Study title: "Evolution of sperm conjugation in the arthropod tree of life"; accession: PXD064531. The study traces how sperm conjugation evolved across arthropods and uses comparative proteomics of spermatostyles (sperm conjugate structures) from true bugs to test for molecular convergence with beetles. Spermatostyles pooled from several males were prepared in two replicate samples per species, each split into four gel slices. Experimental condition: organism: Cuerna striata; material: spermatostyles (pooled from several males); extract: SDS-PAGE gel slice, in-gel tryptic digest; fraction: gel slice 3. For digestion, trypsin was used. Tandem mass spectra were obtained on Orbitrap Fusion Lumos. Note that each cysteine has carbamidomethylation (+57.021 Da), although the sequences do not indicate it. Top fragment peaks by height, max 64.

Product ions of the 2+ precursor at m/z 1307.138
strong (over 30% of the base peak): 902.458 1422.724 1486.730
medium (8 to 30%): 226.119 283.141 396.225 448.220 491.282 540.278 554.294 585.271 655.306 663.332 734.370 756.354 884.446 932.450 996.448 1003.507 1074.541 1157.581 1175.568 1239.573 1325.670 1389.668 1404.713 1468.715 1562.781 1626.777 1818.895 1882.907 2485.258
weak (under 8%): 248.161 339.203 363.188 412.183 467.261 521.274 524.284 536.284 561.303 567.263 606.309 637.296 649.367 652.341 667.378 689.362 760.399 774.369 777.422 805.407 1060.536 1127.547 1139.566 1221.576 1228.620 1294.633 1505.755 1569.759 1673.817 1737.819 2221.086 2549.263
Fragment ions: {"248.161": "y(2)", "363.188": "y(3)", "491.282": "y(4)", "606.309": "y(5)", "663.332": "y(6)", "734.370": "y(7)", "805.407": "y(8)", "902.458": "y(9)", "1003.507": "y(10)", "1074.541": "y(11)", "1221.576": "y(12)", "1389.668": "y(14)", "1486.730": "y(15)", "554.294": "b(6)", "667.378": "b(7)", "1127.547": "b(12)", "884.446": "y(9)-H2O", "1157.581": "y(12)-CH4SO", "1228.620": "y(13)-CH4SO", "1325.670": "y(14)-CH4SO", "1422.724": "y(15)-CH4SO", "1468.715": "y(15)-H2O", "1569.759": "y(16)-CH4SO", "1626.777": "y(17)-CH4SO", "1882.907": "y(20)-CH4SO", "2221.086": "y(23)-CH4SO", "536.284": "b(6)-H2O", "649.367": "b(7)-H2O", "777.422": "b(9)-H2O", "226.119": "internal-PQ", "283.141": "internal-GPQ", "339.203": "internal-PQL", "396.225": "internal-LGPQ", "412.183": "internal-PAAGD", "467.261": "internal-PQLGA", "540.278": "internal-PAAGDK", "585.271": "internal-PPAM(ox)AT"}
Peptide candidates:
1. ASLGPQLGAQGM(ox)PPAM(ox)ATPAAGDKDTK, 65%
2. ASIGPQLGAQGM(ox)PPAM(ox)ATPAAGDKDTK, 30%
Mass alone cannot separate the I and L versions.
Observed mass: 2612.261 Da